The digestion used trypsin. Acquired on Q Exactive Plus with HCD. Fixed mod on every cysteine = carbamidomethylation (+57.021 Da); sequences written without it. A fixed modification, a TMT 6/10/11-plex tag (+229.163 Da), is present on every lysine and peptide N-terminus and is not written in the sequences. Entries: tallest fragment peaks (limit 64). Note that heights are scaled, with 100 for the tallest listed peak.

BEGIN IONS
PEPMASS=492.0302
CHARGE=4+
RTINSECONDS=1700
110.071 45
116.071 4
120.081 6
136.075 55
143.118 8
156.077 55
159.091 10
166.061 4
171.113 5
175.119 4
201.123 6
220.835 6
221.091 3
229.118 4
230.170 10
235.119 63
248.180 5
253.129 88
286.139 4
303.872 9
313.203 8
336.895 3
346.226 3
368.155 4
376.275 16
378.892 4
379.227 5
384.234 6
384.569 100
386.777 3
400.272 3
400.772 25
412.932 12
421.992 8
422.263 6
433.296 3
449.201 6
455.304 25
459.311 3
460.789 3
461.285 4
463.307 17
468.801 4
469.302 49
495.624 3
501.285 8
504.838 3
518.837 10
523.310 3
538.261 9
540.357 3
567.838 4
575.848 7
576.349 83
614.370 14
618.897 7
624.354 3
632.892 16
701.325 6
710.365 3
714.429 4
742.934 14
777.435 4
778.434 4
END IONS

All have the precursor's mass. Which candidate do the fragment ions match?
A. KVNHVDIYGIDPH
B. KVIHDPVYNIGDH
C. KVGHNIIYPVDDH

Final answer: A, KVNHVDIYGIDPH. Matches among the b and y ions: 17 for A, 1 for B and 1 for C.

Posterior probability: 0.99
Explained peaks: {"b6+++": 384.569, "y2": 253.129, "b6++": 576.349, "y2-H2O": 235.119, "imm Y": 136.075, "y1": 156.077, "b4++": 469.302, "imm H": 110.071, "b3++": 400.772, "b7++": 632.892, "b9++": 742.934, "whole tag": 230.170, "b5++": 518.837, "y5": 538.261, "b4+++": 313.203, "internal-GI-CO": 143.118, "internal-DI-CO": 201.123, "b7+++": 422.263, "internal-DIYG": 449.201, "y6": 701.325, "internal-GI": 171.113, "internal-GID": 286.139, "internal-DI": 229.118, "b8++": 714.429, "y3": 368.155, "b6-NH3++": 567.838, "internal-YG": 221.091, "b9+++": 495.624, "b4-NH3++": 460.789, "b5+++": 346.226}